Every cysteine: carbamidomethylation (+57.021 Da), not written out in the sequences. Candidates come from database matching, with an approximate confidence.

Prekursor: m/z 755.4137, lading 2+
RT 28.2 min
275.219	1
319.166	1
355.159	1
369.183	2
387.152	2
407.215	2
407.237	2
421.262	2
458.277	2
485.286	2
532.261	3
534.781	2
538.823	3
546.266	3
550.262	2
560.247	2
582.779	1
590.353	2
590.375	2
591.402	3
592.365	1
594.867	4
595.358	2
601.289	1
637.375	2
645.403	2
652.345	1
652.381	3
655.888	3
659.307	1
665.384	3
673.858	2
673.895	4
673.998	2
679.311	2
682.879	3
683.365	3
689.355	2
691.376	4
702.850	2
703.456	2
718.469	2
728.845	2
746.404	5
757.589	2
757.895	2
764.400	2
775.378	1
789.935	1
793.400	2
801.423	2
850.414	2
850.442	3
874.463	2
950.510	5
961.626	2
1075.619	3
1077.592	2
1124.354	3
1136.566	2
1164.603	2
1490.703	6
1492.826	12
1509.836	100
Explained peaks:
  590.353 y5
  1075.619 y9
  550.262 b5
  1136.566 b10
  673.858 b12-NH3++
  746.404 precursor-H2O++
Leading candidate: YGTIDELKDTVKK
How sure: fairly confident, 90%
Runners-up: none in contention
Mods: none
Theoretical neutral mass: 1508.8086 Da
Precursor error: +2.8 ppm
Matched intensity: 6%

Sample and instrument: Species of origin: Arabidopsis thaliana. Sample conditions: material: seedlings; time: 10 days; extract: anti-GFP immunoprecipitation. Proteins were cut into peptides with trypsin. The measurements used timsTOF Pro as the mass spectrometer and CID for fragmentation.